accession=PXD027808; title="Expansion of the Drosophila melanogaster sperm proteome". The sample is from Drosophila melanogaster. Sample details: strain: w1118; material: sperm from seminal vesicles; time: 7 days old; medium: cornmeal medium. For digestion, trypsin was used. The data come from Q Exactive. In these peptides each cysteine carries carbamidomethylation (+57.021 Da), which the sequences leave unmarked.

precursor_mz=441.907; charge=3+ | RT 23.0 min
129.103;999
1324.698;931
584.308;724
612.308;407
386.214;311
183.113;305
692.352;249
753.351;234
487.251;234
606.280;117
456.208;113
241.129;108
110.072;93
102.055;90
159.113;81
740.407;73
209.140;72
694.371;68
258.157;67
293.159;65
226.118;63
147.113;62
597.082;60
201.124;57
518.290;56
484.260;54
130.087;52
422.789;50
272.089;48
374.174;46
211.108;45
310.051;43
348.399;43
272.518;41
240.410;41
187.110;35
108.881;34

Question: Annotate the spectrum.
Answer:
mz,ion
147.11,y1 +K
487.25,y4 +PQD
584.31,y5 +P
258.16,b2 +TR
386.21,b3 +Q
612.31,b5 +PE
740.41,b6 +K
129.10,y1-H2O
130.09,y1-NH3
241.13,b2-NH3
102.06,immonium E

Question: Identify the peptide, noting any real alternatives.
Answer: TRQPEKPPQDK
Estimated confidence: 99%
Not ruled out: n/a

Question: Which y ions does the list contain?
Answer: y1, y4 and y5.

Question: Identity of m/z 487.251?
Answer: The m/z 487.251 peak is y4, meaning the last 4 residues (PQDK), charge 1+.

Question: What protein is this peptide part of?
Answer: isocitrate dehydrogenase (NAD(+)) (CG3483-RA, B5RJP2), residues 54 to 64; number of other genes with the same peptide: 2.